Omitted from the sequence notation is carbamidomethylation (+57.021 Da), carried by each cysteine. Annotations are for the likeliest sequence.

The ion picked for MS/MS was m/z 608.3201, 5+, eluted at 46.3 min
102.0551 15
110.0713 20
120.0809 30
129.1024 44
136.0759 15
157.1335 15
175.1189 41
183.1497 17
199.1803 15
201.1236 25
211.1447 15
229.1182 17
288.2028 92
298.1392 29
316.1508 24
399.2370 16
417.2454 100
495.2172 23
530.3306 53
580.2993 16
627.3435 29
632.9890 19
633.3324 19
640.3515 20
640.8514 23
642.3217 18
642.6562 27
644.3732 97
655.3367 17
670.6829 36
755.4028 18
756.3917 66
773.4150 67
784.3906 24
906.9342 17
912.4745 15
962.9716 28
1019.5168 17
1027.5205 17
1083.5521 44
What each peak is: 175.1189 y1+ +R, 288.2028 y2+ +I, 417.2454 y3+ +E, 530.3306 y4+ +L, 644.3732 y5+ +N, 773.4150 y6+ +E, 316.1508 b3+ +DSI, 962.9716 b17++, 642.3217 b17+++, 1019.5168 b18++ +L, 1083.5521 b20++ +AG, 399.2370 y3-H2O+, 627.3435 y5-NH3+, 755.4028 y6-H2O+, 756.3917 y6-NH3+, 912.4745 y8-NH3+, 298.1392 b3-H2O+, 201.1236 int SI, 229.1182 int LD, 102.0551 Imm-E, 110.0713 Imm-H, 642.6562 b17+++ M+1
Putative peptide: DSILSHKVLDEDSKEDLLAGVENLEIR (prob. 0.90)
Formula: C130H217N35O48 | Calculated monoisotopic mass: 3036.5615 Da | Explained intensity: 69% | Residues the ladder does not order: D1-I3, L4-L17, A19-G20

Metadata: Sample details: run type: standard. Fragmentation was carried out by HCD. Sample: chemically synthesised peptides.